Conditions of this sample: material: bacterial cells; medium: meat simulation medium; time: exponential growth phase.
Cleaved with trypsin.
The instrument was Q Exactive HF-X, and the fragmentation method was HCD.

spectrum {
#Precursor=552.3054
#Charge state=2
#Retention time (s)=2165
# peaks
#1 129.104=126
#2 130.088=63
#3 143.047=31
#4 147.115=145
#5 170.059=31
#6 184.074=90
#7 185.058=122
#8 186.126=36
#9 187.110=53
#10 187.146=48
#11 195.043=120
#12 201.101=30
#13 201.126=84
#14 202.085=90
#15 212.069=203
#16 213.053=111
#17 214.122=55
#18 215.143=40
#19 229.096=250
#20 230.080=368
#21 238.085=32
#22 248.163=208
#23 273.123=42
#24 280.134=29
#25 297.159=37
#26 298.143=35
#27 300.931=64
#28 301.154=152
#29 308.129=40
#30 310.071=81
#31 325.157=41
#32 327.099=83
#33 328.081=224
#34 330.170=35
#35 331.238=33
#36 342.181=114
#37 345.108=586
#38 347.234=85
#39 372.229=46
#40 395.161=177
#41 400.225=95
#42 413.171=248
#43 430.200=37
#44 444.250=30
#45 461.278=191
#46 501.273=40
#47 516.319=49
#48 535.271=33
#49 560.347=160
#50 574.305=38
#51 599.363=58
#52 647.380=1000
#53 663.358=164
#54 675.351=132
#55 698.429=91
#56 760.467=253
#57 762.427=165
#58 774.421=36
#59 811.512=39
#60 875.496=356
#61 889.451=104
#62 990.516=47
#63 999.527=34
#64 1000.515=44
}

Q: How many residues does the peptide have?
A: 10 amino acid residues.

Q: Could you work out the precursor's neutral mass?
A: It is 1102.596 Da, since (m/z − 1.00728) × 2 gives that value.

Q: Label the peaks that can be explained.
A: y1 +K 147.115; y3 +AI 331.238; y5 +NA 516.319; y6 +M[Oxidation] 663.358; y7 +V 762.427; b2 +NN 229.096; b3 +L 342.181; y1-H2O 129.104; y1-NH3 130.088; y7-CH4SO 698.429; y8-CH4SO 811.512; b2-NH3 212.069; b3-NH3 325.157; a2 201.101

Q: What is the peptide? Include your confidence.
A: NNLVM[Oxidation]NAAIK
Estimated confidence: 0.99
Looks chimeric with: DNDISVNVTK [z=2] - b2 230.080; y2 248.163; b3 345.108; y3 347.234; y4 461.278; y5 560.347; y6 647.380; y7 760.467; y8 875.496